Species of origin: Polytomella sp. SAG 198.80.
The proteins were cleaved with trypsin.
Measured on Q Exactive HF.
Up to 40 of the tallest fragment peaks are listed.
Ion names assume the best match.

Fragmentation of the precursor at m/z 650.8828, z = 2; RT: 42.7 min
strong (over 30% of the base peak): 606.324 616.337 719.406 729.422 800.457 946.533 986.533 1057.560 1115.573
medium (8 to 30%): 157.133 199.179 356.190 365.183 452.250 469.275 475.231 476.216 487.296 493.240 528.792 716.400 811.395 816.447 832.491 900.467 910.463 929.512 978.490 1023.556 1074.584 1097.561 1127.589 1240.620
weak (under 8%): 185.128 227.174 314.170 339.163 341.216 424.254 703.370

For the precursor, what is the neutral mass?
That works out to 1299.751 Da: (m/z − 1.00728) × 2.

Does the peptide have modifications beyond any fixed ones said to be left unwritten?
The answer is no.

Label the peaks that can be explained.
y3 365.183, y4 493.240, y5 606.324, y6 719.406, y7 832.491, y8 946.533, y9 1074.584, b2 227.174, b4 469.275, y4-H2O 475.231, y4-NH3 476.216, y8-NH3 929.512, y9-NH3 1057.560, y9-H2O²⁺ 528.792, b4-NH3 452.250, a2 199.179, NLL internal 341.216, LQN internal 356.190

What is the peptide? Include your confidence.
  LLQNLLIQSMK [99%]
Further peaks fit a co-eluting peptide: AIEWAIENVVR, 2+, precursor 650.35. Ions: b2 185.128, b3 314.170, y4 487.296, y5 616.337, y6 729.422, y7 800.457, y8 986.533, y9 1115.573